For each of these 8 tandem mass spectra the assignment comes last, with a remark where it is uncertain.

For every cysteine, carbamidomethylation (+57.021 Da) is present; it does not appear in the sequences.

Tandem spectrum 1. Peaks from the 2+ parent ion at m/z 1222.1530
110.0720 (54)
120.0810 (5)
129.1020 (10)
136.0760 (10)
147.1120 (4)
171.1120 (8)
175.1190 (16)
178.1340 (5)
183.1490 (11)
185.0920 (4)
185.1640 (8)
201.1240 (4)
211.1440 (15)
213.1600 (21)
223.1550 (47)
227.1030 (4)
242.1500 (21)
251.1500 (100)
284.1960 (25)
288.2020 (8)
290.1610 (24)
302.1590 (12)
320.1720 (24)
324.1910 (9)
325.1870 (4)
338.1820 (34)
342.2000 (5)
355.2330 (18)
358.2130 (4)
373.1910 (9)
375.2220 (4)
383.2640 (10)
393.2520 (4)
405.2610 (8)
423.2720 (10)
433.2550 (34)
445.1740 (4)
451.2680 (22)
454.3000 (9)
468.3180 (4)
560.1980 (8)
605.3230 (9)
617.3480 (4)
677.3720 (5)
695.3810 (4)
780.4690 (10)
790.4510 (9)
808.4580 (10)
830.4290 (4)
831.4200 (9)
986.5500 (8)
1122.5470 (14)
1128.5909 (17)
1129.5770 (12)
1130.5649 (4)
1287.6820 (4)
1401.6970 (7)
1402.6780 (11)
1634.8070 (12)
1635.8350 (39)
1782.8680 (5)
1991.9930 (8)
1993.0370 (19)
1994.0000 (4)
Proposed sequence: HLSLPLFPTTTIGSFPQ[+0.9840]TSEIR [fairly confident]
Bonds covered: 10 of 21 | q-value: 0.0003 | Observed mass: 2442.291 Da
What each peak is: 110.0720 [imm H], 120.0810 [imm F], 171.1120 [int. IG], 175.1190 [y1], 183.1490 [int. LP-CO], 201.1240 [int. LS], 211.1440 [int. LP], 223.1550 [a2], 227.1030 [int. PQ[+0.9840]], 251.1500 [b2], 288.2020 [y2], 320.1720 [b3-H2O], 338.1820 [b3], 358.2130 [int. PLF], 423.2720 [a4], 433.2550 [b4-H2O], 451.2680 [b4], 605.3230 [y5], 790.4510 [b7-H2O], 808.4580 [b7], 831.4200 [y7], 1122.5470 [y10], 1635.8350 [y15], 1782.8680 [y16], 1993.0370 [y18]

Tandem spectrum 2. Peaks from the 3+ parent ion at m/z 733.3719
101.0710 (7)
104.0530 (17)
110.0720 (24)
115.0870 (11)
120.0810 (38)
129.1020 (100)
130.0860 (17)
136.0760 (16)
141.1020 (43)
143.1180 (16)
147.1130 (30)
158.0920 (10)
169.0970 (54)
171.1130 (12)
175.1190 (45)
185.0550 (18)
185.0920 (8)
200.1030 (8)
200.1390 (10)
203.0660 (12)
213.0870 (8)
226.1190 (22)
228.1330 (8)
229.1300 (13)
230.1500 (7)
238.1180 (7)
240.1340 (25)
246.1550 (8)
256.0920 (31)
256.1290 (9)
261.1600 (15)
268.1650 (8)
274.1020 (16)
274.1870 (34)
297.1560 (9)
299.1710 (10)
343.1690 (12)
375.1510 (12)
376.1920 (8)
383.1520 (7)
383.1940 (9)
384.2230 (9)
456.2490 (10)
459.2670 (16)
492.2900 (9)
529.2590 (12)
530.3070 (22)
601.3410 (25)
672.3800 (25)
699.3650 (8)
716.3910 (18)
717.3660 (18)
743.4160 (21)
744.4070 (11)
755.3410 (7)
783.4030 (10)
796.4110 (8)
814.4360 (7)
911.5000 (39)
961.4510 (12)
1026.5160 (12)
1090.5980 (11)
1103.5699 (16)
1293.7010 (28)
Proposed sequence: DSATPDSTKPAVDPAAAAAAAAAR at M+2 [confident]
Bonds covered: 13 of 23 | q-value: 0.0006 | Observed mass: 2197.094 Da (M+2 peak)
What each peak is: 158.0920 [y1-NH3], 175.1190 [y1], 185.0550 [b2-H2O], 203.0660 [b2], 229.1300 [y2-NH3], 240.1340 [int. PAA], 246.1550 [y2], 256.0920 [b3-H2O], 268.1650 [int. PAV], 274.1020 [b3], 375.1510 [b4], 383.1940 [int. PAVD], 456.2490 [y11 2+], 459.2670 [y5], 529.2590 [int. PDSTK], 530.3070 [y6], 601.3410 [y7], 672.3800 [y8], 743.4160 [y9], 911.5000 [y11], 1026.5160 [y12], 1293.7010 [y15]

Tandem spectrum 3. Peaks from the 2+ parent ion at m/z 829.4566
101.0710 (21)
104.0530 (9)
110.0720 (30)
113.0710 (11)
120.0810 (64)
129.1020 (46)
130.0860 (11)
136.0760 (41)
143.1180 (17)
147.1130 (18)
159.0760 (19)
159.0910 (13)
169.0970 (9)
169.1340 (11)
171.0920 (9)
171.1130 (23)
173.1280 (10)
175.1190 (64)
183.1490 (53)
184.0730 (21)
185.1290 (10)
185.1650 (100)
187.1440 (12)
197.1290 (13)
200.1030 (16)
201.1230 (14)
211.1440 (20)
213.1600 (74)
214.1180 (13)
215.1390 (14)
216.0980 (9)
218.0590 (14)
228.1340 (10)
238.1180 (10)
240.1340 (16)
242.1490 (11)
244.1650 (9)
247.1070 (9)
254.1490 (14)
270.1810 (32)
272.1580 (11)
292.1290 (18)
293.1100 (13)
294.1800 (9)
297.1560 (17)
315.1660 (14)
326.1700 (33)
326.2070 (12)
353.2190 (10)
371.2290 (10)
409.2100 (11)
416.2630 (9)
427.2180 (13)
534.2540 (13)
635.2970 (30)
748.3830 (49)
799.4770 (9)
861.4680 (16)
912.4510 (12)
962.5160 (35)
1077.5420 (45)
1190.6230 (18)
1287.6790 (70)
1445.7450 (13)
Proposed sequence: VLGTPIDTIITTE[+14.0157]DR [tentative]; else VLGTPIDTIITTED[+14.0157]R [doubtful]
Localization is not certain.
Observed mass: 1656.899 Da
What each peak is, taking the likeliest candidate: 143.1180 [int. LG-CO], 159.0760 [int. GT], 171.1130 [int. LG], 175.1190 [y1], 183.1490 [int. PI-CO], 185.1650 [a2], 187.1440 [int. TI-CO], 197.1290 [int. TI-H2O], 211.1440 [int. PI], 213.1600 [b2], 215.1390 [int. TI], 254.1490 [int. LGT-H2O], 270.1810 [b3], 272.1580 [int. LGT], 326.1700 [int. PID], 353.2190 [b4-H2O], 371.2290 [b4], 427.2180 [int. TPID], 534.2540 [y4], 635.2970 [y5], 748.3830 [y6], 861.4680 [y7], 962.5160 [y8], 1077.5420 [y9], 1190.6230 [y10], 1287.6790 [y11], 1445.7450 [y13]

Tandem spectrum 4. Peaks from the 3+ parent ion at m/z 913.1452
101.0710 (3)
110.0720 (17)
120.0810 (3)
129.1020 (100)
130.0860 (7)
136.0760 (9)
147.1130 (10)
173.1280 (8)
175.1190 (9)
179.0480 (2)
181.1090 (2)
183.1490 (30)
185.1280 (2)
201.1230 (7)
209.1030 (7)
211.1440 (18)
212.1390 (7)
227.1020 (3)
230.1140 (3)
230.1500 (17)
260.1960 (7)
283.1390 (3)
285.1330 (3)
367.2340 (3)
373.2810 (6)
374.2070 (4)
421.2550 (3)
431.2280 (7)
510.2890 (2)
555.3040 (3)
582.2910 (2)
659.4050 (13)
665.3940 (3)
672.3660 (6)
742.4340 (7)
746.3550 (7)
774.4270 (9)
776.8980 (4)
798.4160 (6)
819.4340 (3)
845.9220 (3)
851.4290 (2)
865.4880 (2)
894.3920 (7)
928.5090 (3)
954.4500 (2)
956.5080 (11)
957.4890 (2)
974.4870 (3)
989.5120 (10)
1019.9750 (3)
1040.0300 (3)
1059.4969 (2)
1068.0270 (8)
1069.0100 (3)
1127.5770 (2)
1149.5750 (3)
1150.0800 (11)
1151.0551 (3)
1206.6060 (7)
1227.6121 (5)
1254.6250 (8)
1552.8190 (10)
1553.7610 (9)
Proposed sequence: TKPIYGLQFHPEVTHSQN[+0.9840]GTQLLK [fairly confident]
Bonds covered: 11 of 23 | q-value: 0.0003 | Observed mass: 2736.414 Da
What each peak is: 101.0710 [imm Q], 110.0720 [imm H], 120.0810 [imm F], 129.1020 [y1-H2O], 130.0860 [y1-NH3], 136.0760 [imm Y], 147.1130 [y1], 212.1390 [b2-H2O], 230.1500 [b2], 260.1960 [y2], 373.2810 [y3], 374.2070 [int. PIY], 431.2280 [int. PIYG], 659.4050 [y6], 672.3660 [int. PIYGLQ], 774.4270 [y7], 776.8980 [y14 2+], 974.4870 [y17-NH3 2+], 989.5120 [y9], 1040.0300 [b18 2+], 1068.0270 [y19 2+], 1149.5750 [y20 2+], 1227.6121 [y11], 1254.6250 [y22 2+], 1552.8190 [y14]

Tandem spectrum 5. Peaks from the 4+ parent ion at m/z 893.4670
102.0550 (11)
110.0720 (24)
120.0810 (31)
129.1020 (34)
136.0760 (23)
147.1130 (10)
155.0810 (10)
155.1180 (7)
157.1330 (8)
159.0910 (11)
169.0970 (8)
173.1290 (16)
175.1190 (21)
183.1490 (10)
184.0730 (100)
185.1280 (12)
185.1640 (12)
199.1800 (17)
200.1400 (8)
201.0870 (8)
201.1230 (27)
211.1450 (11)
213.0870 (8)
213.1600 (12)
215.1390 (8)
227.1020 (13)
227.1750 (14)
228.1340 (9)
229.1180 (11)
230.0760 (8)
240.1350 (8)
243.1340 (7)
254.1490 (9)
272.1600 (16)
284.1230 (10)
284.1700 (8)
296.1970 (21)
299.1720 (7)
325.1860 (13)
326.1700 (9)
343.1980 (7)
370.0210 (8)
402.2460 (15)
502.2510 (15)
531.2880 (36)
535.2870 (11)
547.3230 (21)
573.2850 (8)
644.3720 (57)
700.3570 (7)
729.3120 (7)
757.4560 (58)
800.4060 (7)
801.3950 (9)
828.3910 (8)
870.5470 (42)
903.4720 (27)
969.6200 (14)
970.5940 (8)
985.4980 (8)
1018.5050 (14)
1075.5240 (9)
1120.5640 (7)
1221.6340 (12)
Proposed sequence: KVTFAPDCVGPEVEEIVNKADNGEVILLENLR at M+3 [tentative]; else KVTFAPDCVGPEVEEIVNKADN[+0.9840]GEVILLENLR at M+2 [doubtful]; else KVTFAPDCVGPEVEEIVN[+0.9840]KADNGEVILLENLR at M+2 [doubtful]
Deamidation and a 13C precursor both add about 1 Da.
Observed mass: 3569.839 Da (M+3 peak)
What each peak is, taking the likeliest candidate: 102.0550 [imm E], 120.0810 [imm F], 175.1190 [y1], 211.1450 [b2-NH3], 254.1490 [int. VGP], 284.1230 [int. APD], 326.1700 [int. PEV], 402.2460 [y3], 531.2880 [y4], 547.3230 [b5], 644.3720 [b6], 757.4560 [y6], 870.5470 [y7], 1018.5050 [b9], 1075.5240 [b10]

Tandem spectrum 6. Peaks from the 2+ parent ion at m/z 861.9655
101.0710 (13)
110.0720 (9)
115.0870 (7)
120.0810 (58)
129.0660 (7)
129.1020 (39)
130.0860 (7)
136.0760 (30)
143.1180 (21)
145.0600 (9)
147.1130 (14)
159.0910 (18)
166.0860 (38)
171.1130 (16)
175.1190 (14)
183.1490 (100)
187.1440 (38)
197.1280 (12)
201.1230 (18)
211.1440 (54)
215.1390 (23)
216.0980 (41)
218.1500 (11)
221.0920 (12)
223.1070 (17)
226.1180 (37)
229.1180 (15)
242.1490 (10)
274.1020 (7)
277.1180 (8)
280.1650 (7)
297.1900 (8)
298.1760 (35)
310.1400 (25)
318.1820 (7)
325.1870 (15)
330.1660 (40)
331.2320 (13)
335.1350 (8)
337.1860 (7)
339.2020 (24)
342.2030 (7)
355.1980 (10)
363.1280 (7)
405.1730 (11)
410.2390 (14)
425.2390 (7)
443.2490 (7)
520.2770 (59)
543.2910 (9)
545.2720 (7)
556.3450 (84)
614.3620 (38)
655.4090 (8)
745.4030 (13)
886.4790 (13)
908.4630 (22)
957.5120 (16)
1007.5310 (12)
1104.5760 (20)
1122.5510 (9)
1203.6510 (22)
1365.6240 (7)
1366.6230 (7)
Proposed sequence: KVGYNPAGVAFVPISGF [fairly confident]
Bonds covered: 7 of 16 | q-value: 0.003 | Observed mass: 1721.916 Da
What each peak is: 120.0810 [imm F], 136.0760 [imm Y], 166.0860 [y1], 211.1440 [b2-NH3], 223.1070 [y2], 226.1180 [int. PAG], 280.1650 [int. PIS-H2O], 298.1760 [int. PIS], 310.1400 [y3], 318.1820 [int. VAF], 325.1870 [int. PAGV], 335.1350 [int. GYN], 355.1980 [int. PISG], 520.2770 [y5], 543.2910 [int. PAGVAF], 545.2720 [b5-NH3], 886.4790 [b9], 957.5120 [b10], 1104.5760 [b11], 1203.6510 [b12]

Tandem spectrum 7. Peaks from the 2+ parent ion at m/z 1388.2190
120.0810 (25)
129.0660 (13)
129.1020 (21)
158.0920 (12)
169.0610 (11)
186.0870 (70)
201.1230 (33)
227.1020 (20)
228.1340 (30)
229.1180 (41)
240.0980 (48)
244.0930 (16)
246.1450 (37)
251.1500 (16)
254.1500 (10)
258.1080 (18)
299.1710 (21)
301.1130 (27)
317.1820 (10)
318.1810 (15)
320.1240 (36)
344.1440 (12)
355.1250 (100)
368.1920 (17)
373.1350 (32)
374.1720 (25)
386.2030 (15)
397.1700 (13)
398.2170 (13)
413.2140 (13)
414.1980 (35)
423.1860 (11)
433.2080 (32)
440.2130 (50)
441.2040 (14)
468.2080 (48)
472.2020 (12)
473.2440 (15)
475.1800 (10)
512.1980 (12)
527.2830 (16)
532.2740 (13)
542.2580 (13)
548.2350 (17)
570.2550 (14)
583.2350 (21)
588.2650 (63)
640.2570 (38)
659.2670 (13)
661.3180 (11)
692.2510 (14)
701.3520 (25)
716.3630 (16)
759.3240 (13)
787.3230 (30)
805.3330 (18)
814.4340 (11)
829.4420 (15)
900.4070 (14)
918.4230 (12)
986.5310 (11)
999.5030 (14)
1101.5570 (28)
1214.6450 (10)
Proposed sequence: EQDIDGFLVGGASLKPEFVDIINANL at M+1 [fairly confident]
Bonds covered: 6 of 25 | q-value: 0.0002 | Observed mass: 2774.423 Da (M+1 peak)
What each peak is: 120.0810 [imm F], 186.0870 [int. GGA], 228.1340 [y2-H2O], 229.1180 [y2-NH3], 240.0980 [b2-H2O], 246.1450 [y2], 258.1080 [b2], 299.1710 [y3-H2O], 317.1820 [y3], 318.1810 [int. GFL], 320.1240 [int. DGF], 344.1440 [int. DID], 355.1250 [b3-H2O], 373.1350 [b3], 374.1720 [int. PEF], 413.2140 [y4-H2O], 414.1980 [y4-NH3], 433.2080 [int. IDGF], 468.2080 [b4-H2O], 472.2020 [int. QDID], 527.2830 [y5-NH3], 583.2350 [b5-H2O], 588.2650 [int. PEFVD], 640.2570 [b6-H2O], 701.3520 [int. PEFVDI], 787.3230 [b7-H2O], 805.3330 [b7], 900.4070 [b8-H2O], 918.4230 [b8]

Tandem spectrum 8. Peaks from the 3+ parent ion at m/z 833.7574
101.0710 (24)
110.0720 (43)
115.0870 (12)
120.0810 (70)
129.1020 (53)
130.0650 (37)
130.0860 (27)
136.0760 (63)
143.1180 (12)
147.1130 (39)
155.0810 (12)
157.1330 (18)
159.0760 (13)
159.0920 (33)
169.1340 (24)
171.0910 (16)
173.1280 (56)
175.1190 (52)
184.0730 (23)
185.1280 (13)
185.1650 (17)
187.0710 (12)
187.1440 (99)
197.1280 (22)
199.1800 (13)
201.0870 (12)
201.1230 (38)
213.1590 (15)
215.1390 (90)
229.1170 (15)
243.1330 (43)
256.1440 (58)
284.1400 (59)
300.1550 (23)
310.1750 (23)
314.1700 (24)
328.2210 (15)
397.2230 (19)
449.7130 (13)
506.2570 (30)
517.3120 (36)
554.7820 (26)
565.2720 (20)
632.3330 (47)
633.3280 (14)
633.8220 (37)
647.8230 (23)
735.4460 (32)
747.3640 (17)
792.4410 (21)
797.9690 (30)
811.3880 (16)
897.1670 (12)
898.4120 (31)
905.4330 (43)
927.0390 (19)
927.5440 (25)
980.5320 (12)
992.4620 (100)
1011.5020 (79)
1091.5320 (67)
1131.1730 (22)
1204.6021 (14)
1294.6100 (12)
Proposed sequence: TVFFHHELPWIVSASDDQTIR at M+1 [confident]
Bonds covered: 12 of 20 | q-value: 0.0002 | Observed mass: 2498.250 Da (M+1 peak)
What each peak is: 101.0710 [imm Q], 110.0720 [imm H], 120.0810 [imm F], 159.0760 [int. SA], 159.0920 [imm W], 173.1280 [a2], 175.1190 [y1], 185.1650 [int. IV-CO], 187.1440 [int. TI-CO], 197.1280 [int. TI-H2O], 201.1230 [b2], 213.1590 [int. IV], 215.1390 [int. TI], 243.1330 [int. EL], 256.1440 [int. PW-CO], 284.1400 [int. PW], 397.2230 [int. LPW], 449.7130 [b7 2+], 506.2570 [b8 2+], 517.3120 [y4], 554.7820 [b9 2+], 632.3330 [y5], 647.8230 [b10 2+], 747.3640 [y6], 898.4120 [b7], 905.4330 [y8], 992.4620 [y9], 1011.5020 [b8], 1091.5320 [y10], 1204.6021 [y11]

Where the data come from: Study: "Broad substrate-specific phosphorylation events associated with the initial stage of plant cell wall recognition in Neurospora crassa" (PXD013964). The material is from Neurospora crassa. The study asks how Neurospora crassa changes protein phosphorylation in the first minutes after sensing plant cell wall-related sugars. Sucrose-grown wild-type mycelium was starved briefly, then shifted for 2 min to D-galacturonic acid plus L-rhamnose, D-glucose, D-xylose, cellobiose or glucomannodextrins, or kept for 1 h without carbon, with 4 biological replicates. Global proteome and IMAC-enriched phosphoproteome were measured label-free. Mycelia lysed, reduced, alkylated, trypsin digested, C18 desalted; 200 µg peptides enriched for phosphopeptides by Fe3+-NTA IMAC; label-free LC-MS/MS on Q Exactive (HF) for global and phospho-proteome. Conditions of this sample: strain: FGSC 2489; genotype: wild type; medium: Vogel's salts, pre-grown on 2% sucrose; treatment: glucomannodextrins; dose: 2 mM; time: 2 minute. For digestion, trypsin was used.